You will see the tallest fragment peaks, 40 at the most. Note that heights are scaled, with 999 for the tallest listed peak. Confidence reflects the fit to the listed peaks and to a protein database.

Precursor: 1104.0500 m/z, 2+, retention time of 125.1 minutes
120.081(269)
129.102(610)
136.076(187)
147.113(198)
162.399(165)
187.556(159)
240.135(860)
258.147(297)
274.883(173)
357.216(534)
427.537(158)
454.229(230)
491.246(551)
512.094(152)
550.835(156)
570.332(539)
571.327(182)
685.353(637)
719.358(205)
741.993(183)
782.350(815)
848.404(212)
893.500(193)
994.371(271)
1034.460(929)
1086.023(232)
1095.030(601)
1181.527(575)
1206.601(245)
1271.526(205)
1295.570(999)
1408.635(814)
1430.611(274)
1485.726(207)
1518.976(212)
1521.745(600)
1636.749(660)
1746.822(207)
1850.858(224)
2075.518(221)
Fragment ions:
  147.113 y1
  491.246 y4
  719.358 y6
  848.404 y7
  1034.460 y9
  1181.527 y10
  1295.570 y11
  1408.635 y12
  1521.745 y13
  1636.749 y14
  258.147 b2
  357.216 b3
  570.332 b5
  685.353 b6
  129.102 y1-H2O
  240.135 b2-H2O
  454.229 b4-NH3
  893.500 b8-H2O
  1095.030 prec-NH3++
  120.081 imm(F)
Top candidate: EKVNVDIINFGEEEVNTEK isolated at M+1
Confidence: good
Modified residues: none | Chemical formula: C95H152N24O36 | Bonds covered: 12 of 18 | Observed mass: 2206.085 Da (M+1 peak)

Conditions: The analysed material came from Homo sapiens. Sample conditions: strain: MCF7; material: cell line. The peptides result from digestion with trypsin. The fragmentation method was HCD.